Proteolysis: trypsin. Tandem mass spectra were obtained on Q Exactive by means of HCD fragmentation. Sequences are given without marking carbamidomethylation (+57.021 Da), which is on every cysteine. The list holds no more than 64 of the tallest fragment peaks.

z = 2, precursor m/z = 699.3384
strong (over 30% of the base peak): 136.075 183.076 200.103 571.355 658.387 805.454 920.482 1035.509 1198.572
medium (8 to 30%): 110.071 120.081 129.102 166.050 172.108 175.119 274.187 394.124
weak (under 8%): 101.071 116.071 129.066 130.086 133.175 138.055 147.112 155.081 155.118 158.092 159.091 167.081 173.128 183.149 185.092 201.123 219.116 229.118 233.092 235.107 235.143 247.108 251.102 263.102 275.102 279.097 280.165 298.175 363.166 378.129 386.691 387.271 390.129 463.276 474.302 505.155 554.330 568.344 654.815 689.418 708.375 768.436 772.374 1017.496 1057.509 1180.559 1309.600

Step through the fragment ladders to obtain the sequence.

With m/z 699.3384 and charge 2+, the precursor has a neutral mass of 1396.662 Da.

Start at 19.018 (water plus a proton) and follow the y series from the C-terminus:
y1 175.119: +156.101 = R
y2 274.187: +99.068 = V
y3 387.271: +113.084 = L/I
y4 474.302: +87.031 = S
y5 571.355: +97.053 = P
y6 658.387: +87.032 = S
y7 805.454: +147.067 = F
y8 920.482: +115.028 = D
y9 1035.509: +115.027 = D
y10 1198.572: +163.063 = Y
Mass difference, last y ion to MH+: 199.10 = maybe A + Q; order not shown

The b series goes from the N-terminus, and its starting value is a proton (1.007):
b2 200.103: +199.096 = maybe A + Q; order not shown
b3 363.166: +163.063 = Y

Partial sequence: [gap 199.096]YDDFSPSLVR. Mass does not tell L from I, so L stands for either.

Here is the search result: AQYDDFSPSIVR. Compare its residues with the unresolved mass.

AQ weighs 199.096, for the gap of 199.096.
Whole peptide: calculated 1396.662 Da, measured 1396.662.

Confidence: near certain
Interpreted peaks: 175.12 -> y1, 274.19 -> y2, 387.27 -> y3, 474.30 -> y4, 571.36 -> y5, 658.39 -> y6, 805.45 -> y7, 920.48 -> y8, 1035.51 -> y9, 1198.57 -> y10, 200.10 -> b2, 363.17 -> b3, 158.09 -> y1-NH3, 554.33 -> y5-NH3, 1017.50 -> y9-H2O, 1180.56 -> y10-H2O, 1309.60 -> y11-NH3, 654.82 -> y11-H2O 2+, 183.08 -> b2-NH3, 172.11 -> a2, 167.08 -> int SP-H2O, 173.13 -> int SI-CO, 185.09 -> int SP, 201.12 -> int SI, 235.11 -> int FS, 251.10 -> int YD-CO, 263.10 -> int DF, 279.10 -> int YD, 280.17 -> int PSI-H2O, 298.18 -> int PSI, 378.13 -> int DDF, 394.12 -> int YDD, 101.07 -> imm. Q, 120.08 -> imm. F, 136.08 -> imm. Y